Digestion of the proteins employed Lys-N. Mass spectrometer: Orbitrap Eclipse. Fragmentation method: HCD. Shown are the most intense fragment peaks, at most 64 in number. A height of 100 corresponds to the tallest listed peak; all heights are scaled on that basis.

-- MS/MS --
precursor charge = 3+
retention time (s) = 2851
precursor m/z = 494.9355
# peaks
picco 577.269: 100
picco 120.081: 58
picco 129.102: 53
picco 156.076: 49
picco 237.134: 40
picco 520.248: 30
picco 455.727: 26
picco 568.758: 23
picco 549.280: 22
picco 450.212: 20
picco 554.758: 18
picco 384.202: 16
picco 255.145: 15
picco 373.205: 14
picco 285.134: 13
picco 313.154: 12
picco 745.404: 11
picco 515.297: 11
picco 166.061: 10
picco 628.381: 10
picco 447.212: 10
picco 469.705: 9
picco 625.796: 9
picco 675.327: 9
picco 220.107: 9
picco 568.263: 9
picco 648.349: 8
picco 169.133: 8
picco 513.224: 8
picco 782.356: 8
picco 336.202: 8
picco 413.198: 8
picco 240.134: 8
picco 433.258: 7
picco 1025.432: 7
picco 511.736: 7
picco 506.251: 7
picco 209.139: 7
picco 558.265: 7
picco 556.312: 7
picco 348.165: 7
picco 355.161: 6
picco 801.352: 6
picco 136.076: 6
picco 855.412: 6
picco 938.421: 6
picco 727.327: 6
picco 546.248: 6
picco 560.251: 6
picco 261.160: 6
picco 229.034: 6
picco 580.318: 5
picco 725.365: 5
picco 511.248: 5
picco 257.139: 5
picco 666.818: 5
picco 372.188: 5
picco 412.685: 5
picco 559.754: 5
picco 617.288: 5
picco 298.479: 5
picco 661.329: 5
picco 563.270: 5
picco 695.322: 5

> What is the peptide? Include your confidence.
KENPEEKLFIVH (prob. 99%)

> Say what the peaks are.
156.076 = y1 +H; 255.145 = y2 +V; 515.297 = y4 +FI; 628.381 = y5 +L; 556.312 = y9++; 372.188 = b3 +KEN; 727.327 = b6 +PEE; 855.412 = b7 +K; 237.134 = y2-H2O; 240.134 = b2-H2O; 355.161 = b3-NH3; 549.280 = b9-H2O++; 120.081 = imm(F)